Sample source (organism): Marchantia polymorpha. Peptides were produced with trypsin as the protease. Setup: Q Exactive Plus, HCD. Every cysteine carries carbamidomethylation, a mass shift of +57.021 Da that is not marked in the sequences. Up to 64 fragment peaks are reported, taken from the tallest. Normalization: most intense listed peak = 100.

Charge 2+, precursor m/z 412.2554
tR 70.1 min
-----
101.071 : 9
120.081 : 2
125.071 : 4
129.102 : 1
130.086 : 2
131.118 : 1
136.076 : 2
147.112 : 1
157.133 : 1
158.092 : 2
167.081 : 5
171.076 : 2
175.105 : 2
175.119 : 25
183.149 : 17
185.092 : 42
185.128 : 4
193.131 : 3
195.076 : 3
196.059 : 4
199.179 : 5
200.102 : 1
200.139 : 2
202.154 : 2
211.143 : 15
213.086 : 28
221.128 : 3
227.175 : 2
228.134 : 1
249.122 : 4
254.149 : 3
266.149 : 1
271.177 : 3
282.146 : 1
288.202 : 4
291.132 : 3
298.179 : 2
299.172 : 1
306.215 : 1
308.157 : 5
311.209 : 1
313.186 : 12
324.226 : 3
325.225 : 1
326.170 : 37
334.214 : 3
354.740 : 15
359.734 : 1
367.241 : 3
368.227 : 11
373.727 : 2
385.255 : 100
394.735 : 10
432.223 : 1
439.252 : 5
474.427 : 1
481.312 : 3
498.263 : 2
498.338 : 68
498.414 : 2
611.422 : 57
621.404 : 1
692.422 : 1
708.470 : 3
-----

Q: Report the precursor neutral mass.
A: 822.496 Da = 2 × (m/z − 1.00728).

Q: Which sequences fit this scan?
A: DPLLPLR - secure

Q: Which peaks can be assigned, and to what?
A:
m/z 175.119: y1
m/z 288.202: y2
m/z 385.255: y3
m/z 498.338: y4
m/z 611.422: y5
m/z 306.215: y5^2
m/z 708.470: y6
m/z 354.740: y6^2
m/z 213.086: b2
m/z 326.170: b3
m/z 439.252: b4
m/z 158.092: y1-NH3
m/z 271.177: y2-NH3
m/z 368.227: y3-NH3
m/z 481.312: y4-NH3
m/z 195.076: b2-H2O
m/z 308.157: b3-H2O
m/z 185.092: a2
m/z 298.179: a3
m/z 183.149: internal PL-CO
m/z 199.179: internal LL-CO
m/z 211.143: internal PL
m/z 227.175: internal LL
m/z 324.226: internal PLL

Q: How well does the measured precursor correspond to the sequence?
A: Against the calculated m/z of 412.2554, the error is -0.1 ppm.

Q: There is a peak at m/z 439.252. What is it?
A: Identity of m/z 439.252: b4 - the first 4 residues (DPLL), charge 1+.

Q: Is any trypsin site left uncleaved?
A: It has none.

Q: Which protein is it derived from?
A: LsmAD domain-containing protein (Mp_7g15450, A0AAF6BZX9), residues 411 to 417; the same sequence is also encoded elsewhere (other genes: 1).